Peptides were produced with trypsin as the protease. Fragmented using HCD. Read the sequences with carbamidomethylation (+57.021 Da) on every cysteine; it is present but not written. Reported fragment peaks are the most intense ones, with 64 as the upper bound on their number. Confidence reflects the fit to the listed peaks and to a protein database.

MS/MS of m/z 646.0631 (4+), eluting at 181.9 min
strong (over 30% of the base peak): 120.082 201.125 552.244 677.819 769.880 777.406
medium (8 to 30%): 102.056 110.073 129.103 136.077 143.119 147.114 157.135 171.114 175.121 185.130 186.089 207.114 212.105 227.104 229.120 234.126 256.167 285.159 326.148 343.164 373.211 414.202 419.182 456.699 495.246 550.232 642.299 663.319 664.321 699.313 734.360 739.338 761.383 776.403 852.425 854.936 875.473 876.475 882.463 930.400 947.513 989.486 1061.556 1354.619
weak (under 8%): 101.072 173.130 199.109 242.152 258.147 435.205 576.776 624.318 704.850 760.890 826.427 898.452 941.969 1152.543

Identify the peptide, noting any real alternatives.
- PNNPEFSSGLAIAMYHLDNHPEK (confident)

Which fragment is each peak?
m/z 102.056: E immonium
m/z 110.073: H immonium
m/z 120.082: F immonium
m/z 129.103: y1-H2O
m/z 136.077: Y immonium
m/z 143.119: internal GL-CO
m/z 147.114: y1
m/z 157.135: internal LA-CO
m/z 171.114: internal GL
m/z 185.130: internal LA
m/z 199.109: internal PE-CO
m/z 201.125: internal LD-CO
m/z 212.105: b2
m/z 227.104: internal PE
m/z 229.120: internal LD
m/z 242.152: internal GLA
m/z 256.167: internal AIA
m/z 258.147: y2-H2O
m/z 326.148: b3
m/z 343.164: internal LDN
m/z 373.211: y3
m/z 495.246: y8^2+
m/z 552.244: b5
m/z 576.776: y9^2+
m/z 624.318: y5
m/z 642.299: y10^2+
m/z 677.819: y11^2+
m/z 699.313: b6
m/z 734.360: y12^2+
m/z 739.338: y6
m/z 769.880: y13^2+
m/z 826.427: y14^2+
m/z 852.425: y7
m/z 854.936: y15^2+
m/z 898.452: y16^2+
m/z 930.400: b9
m/z 941.969: y17^2+
m/z 989.486: y8
m/z 1152.543: y9
m/z 1354.619: y11

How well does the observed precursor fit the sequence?
From the calculated m/z, 646.0590, an error of +6.4 ppm follows.

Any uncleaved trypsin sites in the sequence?
Zero missed sites.

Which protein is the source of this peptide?
Interferon-induced protein with tetratricopeptide repeats 3 (IFIT3, O14879), residues 167 to 189.

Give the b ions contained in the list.
b2, b3, b5, b6 and b9.